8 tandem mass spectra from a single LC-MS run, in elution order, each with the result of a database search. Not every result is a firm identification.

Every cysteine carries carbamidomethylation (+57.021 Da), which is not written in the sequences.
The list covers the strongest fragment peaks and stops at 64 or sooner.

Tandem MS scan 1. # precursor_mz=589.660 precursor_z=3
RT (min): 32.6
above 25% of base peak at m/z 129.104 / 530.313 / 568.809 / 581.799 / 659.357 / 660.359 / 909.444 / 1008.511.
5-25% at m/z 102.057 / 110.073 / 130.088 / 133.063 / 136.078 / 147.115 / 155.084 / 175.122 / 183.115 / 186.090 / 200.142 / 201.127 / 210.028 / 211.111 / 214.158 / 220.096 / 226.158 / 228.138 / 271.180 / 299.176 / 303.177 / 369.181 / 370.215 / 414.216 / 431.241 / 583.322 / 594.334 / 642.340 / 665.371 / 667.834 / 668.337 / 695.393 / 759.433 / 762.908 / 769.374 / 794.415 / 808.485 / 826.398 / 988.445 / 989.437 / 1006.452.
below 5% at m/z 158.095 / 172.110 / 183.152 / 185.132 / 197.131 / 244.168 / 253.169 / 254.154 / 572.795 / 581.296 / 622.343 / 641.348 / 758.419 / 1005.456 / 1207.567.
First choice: QLTYQAAHHQLVASAK selected as M+1 (prob. 40%)
Fragment ions: 110.07 -> imm. H, 130.09 -> y1-NH3, 136.08 -> imm. Y, 147.12 -> y1, 201.13 -> y2-NH3, 214.16 -> a2, 583.32 -> parent-H2O^3, 622.34 -> y12-NH3^2, 762.91 -> y14^2

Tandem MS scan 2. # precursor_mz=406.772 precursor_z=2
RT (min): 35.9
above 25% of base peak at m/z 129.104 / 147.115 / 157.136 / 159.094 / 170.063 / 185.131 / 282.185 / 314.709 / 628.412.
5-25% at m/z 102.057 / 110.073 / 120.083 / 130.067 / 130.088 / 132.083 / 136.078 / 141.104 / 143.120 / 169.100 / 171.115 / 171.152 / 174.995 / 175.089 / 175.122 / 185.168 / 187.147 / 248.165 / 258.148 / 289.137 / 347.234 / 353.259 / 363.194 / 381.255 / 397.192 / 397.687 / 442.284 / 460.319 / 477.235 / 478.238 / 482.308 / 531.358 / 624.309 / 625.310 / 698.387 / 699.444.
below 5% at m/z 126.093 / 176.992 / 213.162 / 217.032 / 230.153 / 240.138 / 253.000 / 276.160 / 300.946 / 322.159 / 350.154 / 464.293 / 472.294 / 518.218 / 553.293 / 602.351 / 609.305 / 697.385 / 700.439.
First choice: IAPALVTK (prob. 99%)
Elemental formula: C38H69N9O10 | Source protein: Large ribosomal subunit protein uL5 (rplE, A0A1D2KUG4) | Organism: Brochothrix thermosphacta | Order not fixed by the main ion series: none
Fragment ions: 129.10 -> y1-H2O, 130.09 -> y1-NH3, 141.10 -> int(AP-CO), 147.12 -> y1, 157.14 -> a2, 169.10 -> int(AP), 185.13 -> b2, 185.17 -> int(LV-CO), 213.16 -> int(LV), 230.15 -> y2-H2O, 240.14 -> int(APA), 248.17 -> y2, 282.19 -> b3, 314.71 -> y6^2, 347.23 -> y3, 381.26 -> int(PALV), 460.32 -> y4, 482.31 -> int(PALVT), 531.36 -> y5, 628.41 -> y6, 699.44 -> y7

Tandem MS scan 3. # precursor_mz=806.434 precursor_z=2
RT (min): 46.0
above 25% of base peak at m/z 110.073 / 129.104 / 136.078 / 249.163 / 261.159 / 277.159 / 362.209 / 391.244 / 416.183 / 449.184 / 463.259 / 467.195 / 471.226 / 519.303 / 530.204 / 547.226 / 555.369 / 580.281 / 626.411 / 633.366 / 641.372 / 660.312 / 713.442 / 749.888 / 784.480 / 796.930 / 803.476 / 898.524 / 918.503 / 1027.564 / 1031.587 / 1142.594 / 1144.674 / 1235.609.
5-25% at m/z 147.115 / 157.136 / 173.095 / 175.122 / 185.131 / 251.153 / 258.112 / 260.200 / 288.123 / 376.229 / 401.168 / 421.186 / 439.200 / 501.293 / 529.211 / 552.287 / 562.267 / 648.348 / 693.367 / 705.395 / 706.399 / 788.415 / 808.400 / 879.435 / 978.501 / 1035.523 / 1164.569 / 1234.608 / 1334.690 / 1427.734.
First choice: EAEHILDAVGITTNK selected as M+1 (prob. 99%)
Elemental formula: C69H115N19O25 | Source protein: Serine hydroxymethyltransferase (glyA, A0A1D2KDI9) | Organism: Brochothrix thermosphacta | Order not fixed by the main ion series: E1-E3
Fragment ions: 110.07 -> imm. H, 129.10 -> y1-H2O, 147.12 -> y1, 173.10 -> a2, 261.16 -> y2, 362.21 -> y3, 439.20 -> a4, 449.18 -> b4-H2O, 463.26 -> y4, 467.20 -> b4, 552.29 -> a5, 562.27 -> b5-H2O, 580.28 -> b5, 633.37 -> y6, 641.37 -> y12^2, 693.37 -> b6, 796.93 -> parent-H2O^2, 803.48 -> y8, 808.40 -> b7, 879.44 -> b8, 918.50 -> y9, 978.50 -> b9, 1031.59 -> y10, 1035.52 -> b10, 1144.67 -> y11

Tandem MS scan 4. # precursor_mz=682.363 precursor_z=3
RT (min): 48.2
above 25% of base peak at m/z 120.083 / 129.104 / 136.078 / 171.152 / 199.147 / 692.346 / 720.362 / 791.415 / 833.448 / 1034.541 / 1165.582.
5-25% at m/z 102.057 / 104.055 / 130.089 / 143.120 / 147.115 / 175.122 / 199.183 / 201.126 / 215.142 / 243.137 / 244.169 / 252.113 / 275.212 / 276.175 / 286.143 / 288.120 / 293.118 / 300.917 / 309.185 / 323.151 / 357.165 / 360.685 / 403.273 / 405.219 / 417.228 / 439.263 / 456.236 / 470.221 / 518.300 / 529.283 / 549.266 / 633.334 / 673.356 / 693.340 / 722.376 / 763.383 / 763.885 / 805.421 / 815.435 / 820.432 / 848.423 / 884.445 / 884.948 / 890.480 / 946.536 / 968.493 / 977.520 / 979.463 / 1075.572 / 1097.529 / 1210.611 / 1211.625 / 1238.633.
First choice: FKEISEAYEILSDDQKK selected as M+2 (prob. 99%)
Elemental formula: C91H143N21O32 | Source protein: Chaperone protein DnaJ (dnaJ, A0A1D2LEQ7) | Organism: Brochothrix thermosphacta | Order not fixed by the main ion series: F1-K2, S5-A7
Fragment ions: 102.06 -> imm. E, 120.08 -> imm. F, 129.10 -> y1-H2O, 130.09 -> y1-NH3, 136.08 -> imm. Y, 147.12 -> y1, 201.13 -> int(IS), 215.14 -> int(EI-CO), 243.14 -> int(EI), 275.21 -> y2, 276.18 -> b2, 293.12 -> int(YE), 360.69 -> y6^2, 403.27 -> y3, 405.22 -> b3, 417.23 -> y7^2, 518.30 -> b4, 529.28 -> y9-H2O^2, 549.27 -> b9^2, 633.33 -> y5, 720.36 -> y6, 763.38 -> b13^2, 763.89 -> b13^2+i, 805.42 -> b7, 815.44 -> y7-H2O, 833.45 -> y7, 884.45 -> y15^2, 884.95 -> y15^2+i, 946.54 -> y8, 968.49 -> b8, 1075.57 -> y9, 1097.53 -> b9, 1210.61 -> b10, 1238.63 -> y10

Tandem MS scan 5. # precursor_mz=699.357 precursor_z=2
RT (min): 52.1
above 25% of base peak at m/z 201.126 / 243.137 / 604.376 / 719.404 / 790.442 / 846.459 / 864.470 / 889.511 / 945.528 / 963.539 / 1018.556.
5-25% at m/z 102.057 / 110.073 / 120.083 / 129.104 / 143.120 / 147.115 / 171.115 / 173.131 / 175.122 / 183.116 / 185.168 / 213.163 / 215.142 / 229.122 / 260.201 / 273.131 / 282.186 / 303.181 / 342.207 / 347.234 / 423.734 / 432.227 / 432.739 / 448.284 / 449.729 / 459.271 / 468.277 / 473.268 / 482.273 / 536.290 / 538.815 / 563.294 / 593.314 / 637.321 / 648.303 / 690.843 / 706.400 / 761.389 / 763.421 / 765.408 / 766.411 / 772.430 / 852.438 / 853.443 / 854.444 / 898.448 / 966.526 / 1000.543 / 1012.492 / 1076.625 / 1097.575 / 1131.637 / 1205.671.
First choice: [Formyl]-MILNHLTDEQR (prob. 35%)
Fragment ions: 102.06 -> imm. E, 110.07 -> imm. H, 175.12 -> y1, 273.13 -> b2, 303.18 -> y2, 432.23 -> y3, 449.73 -> y7^2, 563.29 -> y9^2, 637.32 -> b5, 648.30 -> y5, 690.84 -> parent-NH3^2, 761.39 -> y6, 898.45 -> y7, 1012.49 -> y8

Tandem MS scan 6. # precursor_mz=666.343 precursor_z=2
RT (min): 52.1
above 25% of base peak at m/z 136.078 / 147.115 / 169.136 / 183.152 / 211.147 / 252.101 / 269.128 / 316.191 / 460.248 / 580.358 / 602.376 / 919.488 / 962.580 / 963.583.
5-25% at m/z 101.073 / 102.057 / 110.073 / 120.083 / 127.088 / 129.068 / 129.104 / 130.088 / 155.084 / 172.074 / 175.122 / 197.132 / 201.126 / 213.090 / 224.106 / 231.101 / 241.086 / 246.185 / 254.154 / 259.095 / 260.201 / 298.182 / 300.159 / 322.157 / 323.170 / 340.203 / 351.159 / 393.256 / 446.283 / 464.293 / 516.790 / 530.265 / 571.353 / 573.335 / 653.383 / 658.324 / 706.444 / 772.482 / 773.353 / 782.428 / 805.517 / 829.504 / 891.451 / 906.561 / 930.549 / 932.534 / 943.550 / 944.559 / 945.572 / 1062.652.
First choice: EEENGGIGVWLK selected as M+1 (prob. 95%)
Elemental formula: C59H91N15O20 | Source protein: DUF910 domain-containing protein (yqgQ, A0A1D2KQ53) | Organism: Brochothrix thermosphacta | Order not fixed by the main ion series: G6-I7, G8-V9
Fragment ions: 102.06 -> a1, 129.10 -> y1-H2O, 130.09 -> y1-NH3, 147.12 -> y1, 231.10 -> a2, 241.09 -> b2-H2O, 259.10 -> b2, 260.20 -> y2, 446.28 -> y3, 602.38 -> y5, 772.48 -> y7, 829.50 -> y8, 943.55 -> y9, 944.56 -> y9+i

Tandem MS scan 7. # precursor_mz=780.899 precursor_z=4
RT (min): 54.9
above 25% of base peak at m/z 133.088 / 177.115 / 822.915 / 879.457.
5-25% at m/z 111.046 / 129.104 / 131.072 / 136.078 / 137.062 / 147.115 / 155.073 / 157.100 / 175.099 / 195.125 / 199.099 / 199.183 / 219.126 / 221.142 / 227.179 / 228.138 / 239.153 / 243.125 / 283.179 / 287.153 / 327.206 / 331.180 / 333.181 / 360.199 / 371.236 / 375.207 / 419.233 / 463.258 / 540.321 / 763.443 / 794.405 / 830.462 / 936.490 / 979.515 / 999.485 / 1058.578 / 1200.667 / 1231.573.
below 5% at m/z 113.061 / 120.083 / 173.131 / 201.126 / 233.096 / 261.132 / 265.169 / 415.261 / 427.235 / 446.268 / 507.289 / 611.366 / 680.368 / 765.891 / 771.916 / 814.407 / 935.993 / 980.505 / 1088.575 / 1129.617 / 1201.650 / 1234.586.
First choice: GVAQALADSDAYSIIGGGDSAAAAEKFHLADK selected as M+1 (prob. 99%)
Elemental formula: C135H211N37O48 | Source protein: Phosphoglycerate kinase (pgk, A0A1D2KJJ8) | Organism: Brochothrix thermosphacta | Order not fixed by the main ion series: G1-V2, Q4-A5, D8-A11, G18-A22, A24-H28, A30-D31
Fragment ions: 120.08 -> imm. F, 129.10 -> a2, 136.08 -> imm. Y, 147.12 -> y1, 157.10 -> b2, 228.14 -> b3, 333.18 -> y3, 371.24 -> int(SIIG), 427.24 -> b5, 446.27 -> y4, 540.32 -> b6, 611.37 -> b7, 765.89 -> y15^2, 794.41 -> y16^2, 814.41 -> y17-NH3^2, 822.92 -> y17^2, 879.46 -> y18^2, 935.99 -> y19^2, 936.49 -> y19^2+i, 979.52 -> y20^2, 999.49 -> b11, 1058.58 -> y9, 1129.62 -> y10, 1231.57 -> b13-H2O

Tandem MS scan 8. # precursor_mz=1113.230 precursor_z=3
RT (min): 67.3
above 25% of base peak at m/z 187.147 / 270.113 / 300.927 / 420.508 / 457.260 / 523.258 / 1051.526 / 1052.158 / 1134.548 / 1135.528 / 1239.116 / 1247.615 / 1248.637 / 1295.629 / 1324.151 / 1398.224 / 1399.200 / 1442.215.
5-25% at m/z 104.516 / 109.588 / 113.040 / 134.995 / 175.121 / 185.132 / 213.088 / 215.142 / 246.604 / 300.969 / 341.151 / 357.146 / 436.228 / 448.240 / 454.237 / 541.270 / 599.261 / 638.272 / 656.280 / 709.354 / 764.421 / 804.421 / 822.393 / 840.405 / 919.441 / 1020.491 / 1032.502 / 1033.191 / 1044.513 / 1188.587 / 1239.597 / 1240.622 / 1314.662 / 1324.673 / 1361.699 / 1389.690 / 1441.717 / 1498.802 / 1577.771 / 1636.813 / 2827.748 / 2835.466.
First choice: LAGPDSPAMPFASSIEKEFLINTDQVEAAMR selected as M+2 (prob. 90%)
Elemental formula: C146H231N37O48S2 | Source protein: Alpha-ketoacid dehydrogenase subunit beta (CNY62_01965, A0A1D2K762) | Organism: Brochothrix thermosphacta | Order not fixed by the main ion series: L1-A2, G3-D5, P7-A8, P10-K17, E18-L20, Q25-E27, A28-M30
Fragment ions: 175.12 -> y1, 185.13 -> b2, 270.11 -> int(GPD), 341.15 -> int(AGPD), 357.15 -> int(GPDS), 436.23 -> b5-H2O, 448.24 -> y4, 454.24 -> b5, 523.26 -> b6-H2O, 541.27 -> b6, 599.26 -> int(PDSPAM), 709.35 -> b8, 804.42 -> y7, 822.39 -> b9-H2O, 840.41 -> b9, 919.44 -> y8, 1020.49 -> y9, 1134.55 -> y10, 1247.62 -> y11, 1248.64 -> y22^2, 1389.69 -> y25-NH3^2, 1398.22 -> y25^2, 1441.72 -> y26^2, 1442.22 -> y26^2+i, 1636.81 -> y14

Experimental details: Conditions of this sample: material: bacterial cells; medium: meat simulation medium; time: exponential growth phase. Proteins were subjected to digestion with trypsin. Mass spectrometer: Q Exactive HF-X. Fragmentation method: HCD.